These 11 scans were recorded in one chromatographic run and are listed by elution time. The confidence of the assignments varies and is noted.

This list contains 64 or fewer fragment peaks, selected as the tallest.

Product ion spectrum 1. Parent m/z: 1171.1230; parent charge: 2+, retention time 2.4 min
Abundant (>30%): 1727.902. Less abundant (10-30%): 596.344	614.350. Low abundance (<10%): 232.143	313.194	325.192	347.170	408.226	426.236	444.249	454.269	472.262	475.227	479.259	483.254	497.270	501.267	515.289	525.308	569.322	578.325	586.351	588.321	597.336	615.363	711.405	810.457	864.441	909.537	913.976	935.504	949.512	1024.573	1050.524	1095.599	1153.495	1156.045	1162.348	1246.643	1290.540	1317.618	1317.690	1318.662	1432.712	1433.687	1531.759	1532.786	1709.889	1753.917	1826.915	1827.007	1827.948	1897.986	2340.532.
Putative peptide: AASLTAVPVVDAPVDAYILQDGR
Posterior probability: 99%
Bond coverage: 15 of 22
Measured neutral mass: 2340.231 Da
Residues whose order the peaks leave open: A1-T5, P13-V14, Y17-I18, G22-R23
Peak labels:
y2	232.14
b4-18	325.19
y3	347.17
b5-18	426.24
b5	444.25
y4	475.23
b6-18	497.27
b6	515.29
y5	588.32
b7-18	596.34
b7	614.35
b8	711.41
b9	810.46
y7	864.44
b10	909.54
y17^2+	913.98
y8	935.50
y18^2+	949.51
b11	1024.57
y9	1050.52
b12	1095.60
y11	1246.64
y12	1317.69
y13	1432.71
y14	1531.76
y16-18	1709.89
y16	1727.90
b18	1753.92
y18	1897.99

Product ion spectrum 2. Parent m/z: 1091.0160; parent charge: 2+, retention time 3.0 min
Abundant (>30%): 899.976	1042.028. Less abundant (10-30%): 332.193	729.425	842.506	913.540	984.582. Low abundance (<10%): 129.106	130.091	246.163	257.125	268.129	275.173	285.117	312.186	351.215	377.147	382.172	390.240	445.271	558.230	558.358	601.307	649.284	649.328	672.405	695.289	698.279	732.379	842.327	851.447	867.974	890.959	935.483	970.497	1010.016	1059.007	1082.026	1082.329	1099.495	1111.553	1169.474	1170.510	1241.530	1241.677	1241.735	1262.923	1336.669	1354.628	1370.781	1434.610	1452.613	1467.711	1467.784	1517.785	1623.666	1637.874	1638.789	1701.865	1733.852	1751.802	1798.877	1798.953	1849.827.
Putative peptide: SGS[Phospho]APPSM[Oxidation]EGSLAALGNLIGQK
Posterior probability: 50%
Other contenders: S[Phospho]GSAPPSM[Oxidation]EGSLAALGNLIGQK - 45%
Measured neutral mass: 2180.017 Da
Peak labels, assuming the first:
y2	275.17
b4-98	285.12
y3	332.19
b5-98	382.17
y4	445.27
y5	558.36
y6	672.41
y7	729.43
b9-98	842.33
y8	842.51
y17^2+	851.45
y18-64^2+	867.97
y18-18^2+	890.96
y18^2+	899.98
y9	913.54
y19^2+	935.48
y10	984.58
p-98^2+	1042.03
p-18^2+	1082.03
b13-98	1170.51
b14-98	1241.53
y13	1241.74
b15-98	1354.63
y14	1370.78
b15-18	1434.61
b15	1452.61
y15	1517.79
b17	1623.67
y17-64	1637.87
b18-98	1638.79
y17	1701.87
y18	1798.95
b19	1849.83

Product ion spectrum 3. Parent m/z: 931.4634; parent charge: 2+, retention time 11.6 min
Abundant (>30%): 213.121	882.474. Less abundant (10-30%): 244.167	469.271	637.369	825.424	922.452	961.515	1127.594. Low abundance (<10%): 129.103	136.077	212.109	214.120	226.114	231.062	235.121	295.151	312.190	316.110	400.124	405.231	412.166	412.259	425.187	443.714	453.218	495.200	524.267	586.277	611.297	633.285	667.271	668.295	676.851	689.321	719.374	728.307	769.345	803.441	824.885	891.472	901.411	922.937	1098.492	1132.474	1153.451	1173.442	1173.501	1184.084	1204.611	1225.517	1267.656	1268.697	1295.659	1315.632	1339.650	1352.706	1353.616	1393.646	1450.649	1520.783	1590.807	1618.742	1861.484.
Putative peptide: TFRPGTTSLPS[Phospho]PAGPAPK
Posterior probability: 90%
Bond coverage: 6 of 17
Measured neutral mass: 1860.912 Da
Residues whose order the peaks leave open: T1-R3, P4-L9, P10-S11, P12-A13, P15-A16, P17-K18
Peak labels:
y1-18	129.10
y2	244.17
b3	405.23
y4	412.26
y5	469.27
y7	637.37
b14-98^2+	676.85
y9-98	803.44
p-98^2+	882.47
y9	901.41
p-18^2+	922.45
p-17^2+	922.94
b9	961.52
b11-98	1127.59
b13-98	1295.66
b14-98	1352.71
b13	1393.65
b14	1450.65
b16-98	1520.78
b16	1618.74

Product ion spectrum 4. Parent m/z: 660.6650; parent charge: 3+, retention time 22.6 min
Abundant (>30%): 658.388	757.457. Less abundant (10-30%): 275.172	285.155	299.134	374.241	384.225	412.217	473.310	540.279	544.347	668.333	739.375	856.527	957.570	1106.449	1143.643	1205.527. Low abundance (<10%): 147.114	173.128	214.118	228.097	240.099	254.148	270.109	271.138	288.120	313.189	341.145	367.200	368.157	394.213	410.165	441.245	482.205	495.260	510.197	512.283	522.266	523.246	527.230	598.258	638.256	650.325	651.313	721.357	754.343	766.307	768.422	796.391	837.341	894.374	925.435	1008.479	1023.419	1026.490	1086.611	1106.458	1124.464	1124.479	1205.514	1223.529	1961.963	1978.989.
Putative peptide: TGS[Phospho]ALQQAGETVVNAVVGAK
Posterior probability: 50%
Other contenders: T[Phospho]GSALQQAGETVVNAVVGAK - 50%
Measured neutral mass: 1978.973 Da
Peak labels, assuming the first:
y1	147.11
int. VN	214.12
b3-98	228.10
int. GET-18	270.11
y3	275.17
int. VNA	285.16
int. GET	288.12
b4-98	299.13
int. ALQ	313.19
y4	374.24
int. VVNA	384.23
b5-98	412.22
int. ALQQ	441.25
y5	473.31
a5	482.21
b5	510.20
b6-98	540.28
y6	544.35
b6	638.26
y7	658.39
b7-98	668.33
b8-98	739.38
y8	757.46
b7	766.31
b9-98	796.39
y9	856.53
b9	894.37
b10-98	925.44
y10	957.57
b10	1023.42
b11-98	1026.49
y11	1086.61
b11-18	1106.45
b11	1124.46
y12	1143.64
b12-18	1205.51
b12	1223.53

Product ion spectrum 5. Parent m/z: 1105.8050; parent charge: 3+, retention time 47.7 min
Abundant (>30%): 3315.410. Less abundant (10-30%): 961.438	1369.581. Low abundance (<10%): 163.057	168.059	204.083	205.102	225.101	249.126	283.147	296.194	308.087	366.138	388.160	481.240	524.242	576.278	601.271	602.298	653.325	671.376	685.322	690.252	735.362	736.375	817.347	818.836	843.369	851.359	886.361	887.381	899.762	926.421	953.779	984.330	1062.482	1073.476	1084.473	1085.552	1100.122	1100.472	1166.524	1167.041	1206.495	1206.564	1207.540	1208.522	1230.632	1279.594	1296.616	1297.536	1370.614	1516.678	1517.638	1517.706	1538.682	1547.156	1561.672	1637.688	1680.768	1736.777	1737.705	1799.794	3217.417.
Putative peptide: SHYGGVSES[Phospho]PPSNSIGYFYGSTPENHSSYK
Posterior probability: 90%
Bond coverage: 11 of 29
Measured neutral mass: 3314.393 Da
Residues whose order the peaks leave open: S1-H2, G4-V6, S7-E8, P10-I15, Y19-S21, P23-K30
Peak labels:
b2	225.10
b3	388.16
b6	601.27
b8	817.35
b16^2+	818.84
b9-98	886.36
y8	961.44
b9	984.33
y9	1062.48
p-17^3+	1100.12
y21^2+	1166.52
y12	1369.58
y13	1516.68
b16-98	1538.68
y15	1736.78

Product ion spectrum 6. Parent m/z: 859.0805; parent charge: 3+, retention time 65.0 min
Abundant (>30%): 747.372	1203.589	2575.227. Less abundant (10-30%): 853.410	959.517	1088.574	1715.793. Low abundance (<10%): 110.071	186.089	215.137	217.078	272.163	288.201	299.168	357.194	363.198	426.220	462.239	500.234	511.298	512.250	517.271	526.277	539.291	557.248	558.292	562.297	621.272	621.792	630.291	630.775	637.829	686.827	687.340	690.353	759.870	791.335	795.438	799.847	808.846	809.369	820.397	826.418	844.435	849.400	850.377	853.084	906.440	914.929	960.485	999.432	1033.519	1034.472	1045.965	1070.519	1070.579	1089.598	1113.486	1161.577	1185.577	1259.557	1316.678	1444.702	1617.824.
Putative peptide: ERAS[Phospho]IHGSVNQIDEVIGQAQSTR
Posterior probability: 75%
Other contenders: ERASIHGS[Phospho]VNQIDEVIGQAQSTR - 20%
Measured neutral mass: 2574.220 Da
Peak labels, assuming the first:
imm. H	110.07
int. GQ	186.09
b3	357.19
y3	363.20
b9-18^2+	500.23
b10-98^2+	517.27
b5-98	539.29
b10-18^2+	557.25
y5	562.30
b11-18^2+	621.27
b11^2+	630.29
b12-98^2+	637.83
b12^2+	686.83
y6	690.35
y7	747.37
b14-98^2+	759.87
b14-18^2+	799.85
b14^2+	808.85
b8-98	820.40
p-98^3+	826.42
b15-18^2+	849.40
p-18^3+	853.08
p-17^3+	853.41
b16^2+	914.93
y9	959.52
b9-18	999.43
b10-98	1033.52
b19-17^2+	1034.47
y10-18	1070.58
y10	1088.57
b10-18	1113.49
b11-98	1161.58
y11-18	1185.58
y11	1203.59
b11	1259.56
y12	1316.68
b15-98	1617.82
b15	1715.79
p	2575.23

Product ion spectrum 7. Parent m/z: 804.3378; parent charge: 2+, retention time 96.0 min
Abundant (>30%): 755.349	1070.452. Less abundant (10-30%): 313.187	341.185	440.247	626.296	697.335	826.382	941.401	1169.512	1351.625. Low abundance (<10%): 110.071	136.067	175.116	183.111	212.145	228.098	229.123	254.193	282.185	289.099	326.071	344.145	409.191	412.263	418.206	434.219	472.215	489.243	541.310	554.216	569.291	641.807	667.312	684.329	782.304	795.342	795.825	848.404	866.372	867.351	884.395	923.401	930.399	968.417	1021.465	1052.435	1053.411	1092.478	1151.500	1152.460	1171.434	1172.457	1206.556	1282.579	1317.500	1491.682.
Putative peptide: TGS[Phospho]LVEDEAHANER
Posterior probability: 85%
Other contenders: T[Phospho]GSLVEDEAHANER - 10%
Bond coverage: 10 of 13
Measured neutral mass: 1606.661 Da
Residues whose order the peaks leave open: T1-S3, N12-E13
Peak labels, assuming the first:
imm. H	110.07
y1	175.12
b3-98	228.10
b3	326.07
b4-98	341.19
int. VED	344.15
y3	418.21
b5-98	440.25
y4-17	472.22
y4	489.24
b6-98	569.29
y5	626.30
y11^2+	641.81
b7-98	684.33
y6	697.34
p-98^2+	755.35
b7	782.30
p-18^2+	795.34
p-17^2+	795.83
y7	826.38
b9-98	884.40
y8-18	923.40
y8	941.40
b10-98	1021.47
y9-18	1052.44
y9-17	1053.41
y9	1070.45
b11-98	1092.48
y10-18	1151.50
y10	1169.51
b11-18	1172.46
b12-98	1206.56
y11	1282.58
y12-98	1351.63

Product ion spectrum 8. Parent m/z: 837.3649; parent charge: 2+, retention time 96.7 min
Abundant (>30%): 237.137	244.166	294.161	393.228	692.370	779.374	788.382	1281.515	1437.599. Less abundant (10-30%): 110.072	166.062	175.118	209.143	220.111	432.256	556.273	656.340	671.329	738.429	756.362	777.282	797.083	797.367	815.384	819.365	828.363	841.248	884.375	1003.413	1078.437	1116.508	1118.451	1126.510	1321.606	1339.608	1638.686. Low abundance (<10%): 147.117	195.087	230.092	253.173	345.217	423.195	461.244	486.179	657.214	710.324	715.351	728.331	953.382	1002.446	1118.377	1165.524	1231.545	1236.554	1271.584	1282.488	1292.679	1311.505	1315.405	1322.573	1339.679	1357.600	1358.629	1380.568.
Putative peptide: VHGVYDGSS[Phospho]PYSTPK
Posterior probability: 90%
Other contenders: VHGVYDGS[Phospho]SPYSTPK - 5%
Bond coverage: 12 of 14
Measured neutral mass: 1672.715 Da
Residues whose order the peaks leave open: V1-H2, P10-Y11
Peak labels, assuming the first:
imm. H	110.07
y1	147.12
a2	209.14
b2	237.14
y2	244.17
b3	294.16
y3	345.22
b4	393.23
y4	432.26
b6	671.33
y6	692.37
b7-18	710.32
b7	728.33
p-98^2+	788.38
b8-18	797.37
b8	815.38
p-18^2+	828.36
b9-98	884.38
y9	1003.41
y10	1118.45
b12-98	1231.55
y11	1281.52
b12-18	1311.51
y13-98	1339.61
y12	1380.57
y13	1437.60

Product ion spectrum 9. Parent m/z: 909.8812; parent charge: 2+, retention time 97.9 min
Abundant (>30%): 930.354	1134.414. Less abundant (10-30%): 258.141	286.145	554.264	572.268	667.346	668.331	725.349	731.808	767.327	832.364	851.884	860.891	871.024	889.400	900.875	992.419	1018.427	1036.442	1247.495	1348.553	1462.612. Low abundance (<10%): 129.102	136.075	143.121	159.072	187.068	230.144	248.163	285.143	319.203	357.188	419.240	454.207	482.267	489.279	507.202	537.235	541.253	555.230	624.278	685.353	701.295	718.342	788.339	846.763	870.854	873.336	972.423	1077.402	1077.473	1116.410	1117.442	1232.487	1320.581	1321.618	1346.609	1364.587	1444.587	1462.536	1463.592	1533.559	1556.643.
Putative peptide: DAVANTLGM[Oxidation]GGDNTS[Phospho]ATK
Posterior probability: 70%
Other contenders: DAVANTLGM[Oxidation]GGDNT[Phospho]SATK - 30%
Measured neutral mass: 1817.748 Da
Peak labels, assuming the first:
y1-18	129.10
b2	187.07
y2	248.16
a3	258.14
b3	286.15
y3	319.20
y5-98	489.28
b6-18	554.26
b6	572.27
b7-18	667.35
b7-17	668.33
b7	685.35
y6	701.30
y7-98	718.34
b8-17	725.35
y14^2+	731.81
y15^2+	767.33
y9-98	832.36
p-98^2+	860.89
y8	873.34
b9	889.40
p-18^2+	900.88
y9	930.35
y11-98	1036.44
y10	1077.40
y11-18	1116.41
y11	1134.41
y12	1247.50
y13	1348.55
y14-98	1364.59
y14-18	1444.59
y14	1462.61

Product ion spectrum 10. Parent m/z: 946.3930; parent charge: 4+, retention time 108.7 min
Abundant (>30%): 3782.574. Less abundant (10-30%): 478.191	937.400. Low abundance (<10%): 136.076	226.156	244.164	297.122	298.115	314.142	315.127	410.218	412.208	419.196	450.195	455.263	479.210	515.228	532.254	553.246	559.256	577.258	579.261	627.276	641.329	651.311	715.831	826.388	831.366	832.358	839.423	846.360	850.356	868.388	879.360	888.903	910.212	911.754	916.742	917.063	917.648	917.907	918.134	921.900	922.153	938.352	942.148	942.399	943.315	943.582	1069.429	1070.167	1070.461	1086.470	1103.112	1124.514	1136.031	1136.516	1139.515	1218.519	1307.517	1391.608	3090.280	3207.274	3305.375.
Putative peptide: [Acetyl]-ASNYVDTTGEEGRFHTHGHHSNSTT[Phospho]PTGEAAS[Phospho]PK
Posterior probability: 15%
Other contenders: [Acetyl]-ASNYVDTTGEEGRFHTHGHHSNS[Phospho]TTPTGEAAS[Phospho]PK - 10%; [Acetyl]-ASNYVDTTGEEGRFHTHGHHS[Phospho]NSTTPTGEAAS[Phospho]PK - 10%; [Acetyl]-ASNYVDT[Phospho]TGEEGRFHTHGHHSNSTTPTGEAAS[Phospho]PK - 5%
Measured neutral mass: 3781.543 Da
Peak labels, assuming the first:
imm. Y	136.08
y2	244.16
b3-18	297.12
b3	315.13
a4	450.20
y5-98	455.26
b4	478.19
int. YVDT	479.21
b5-18	559.26
b5	577.26
y7-98	641.33
y9-98	839.42
p-98^4+	921.90
p-98^4+ isotope	922.15
y9	937.40
y29^3+	1069.43
y30	3305.38

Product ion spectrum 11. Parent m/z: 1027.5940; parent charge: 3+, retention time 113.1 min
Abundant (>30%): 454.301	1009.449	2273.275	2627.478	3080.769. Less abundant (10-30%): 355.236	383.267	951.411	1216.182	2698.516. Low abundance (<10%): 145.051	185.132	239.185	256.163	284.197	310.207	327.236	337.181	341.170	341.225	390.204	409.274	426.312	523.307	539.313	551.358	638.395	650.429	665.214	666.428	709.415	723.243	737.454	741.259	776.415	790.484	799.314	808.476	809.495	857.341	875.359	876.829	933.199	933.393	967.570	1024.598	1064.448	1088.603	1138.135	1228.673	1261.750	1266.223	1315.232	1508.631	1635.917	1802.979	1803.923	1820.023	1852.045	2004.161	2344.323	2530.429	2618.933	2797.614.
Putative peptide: ALVVAPVSAPTAALPAPAVRPLIEYPAAAAGR
Posterior probability: 90%
Bond coverage: 13 of 31
Measured neutral mass: 3079.760 Da
Residues whose order the peaks leave open: A1-L2, T11-A12, A13-L14, P15-R20, P21-E24, Y25-R32
Peak labels:
b2	185.13
b3	284.20
b4	383.27
a5	426.31
b5	454.30
b6	551.36
b7	650.43
b8	737.45
y8	776.42
b9-18	790.48
y29^3+	933.20
y22^2+	1088.60
y25^2+	1216.18
y12	1228.67
b14	1261.75
y18-17	1802.98
y18	1820.02
y20	2004.16
y23	2273.28
y24	2344.32
y26	2530.43
y27	2627.48
y28	2698.52
y29	2797.61
p	3080.77

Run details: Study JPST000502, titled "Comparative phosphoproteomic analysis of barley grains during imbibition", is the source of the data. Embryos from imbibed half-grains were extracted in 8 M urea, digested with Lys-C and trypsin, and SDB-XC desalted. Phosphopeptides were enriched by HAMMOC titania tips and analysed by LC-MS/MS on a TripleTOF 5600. Sample conditions: organism: Hordeum vulgare; strain: Golden Promise; material: embryo; extract: phosphopeptide enrichment (HAMMOC, titania). Proteins were proteolysed with trypsin. Run on TripleTOF 5600.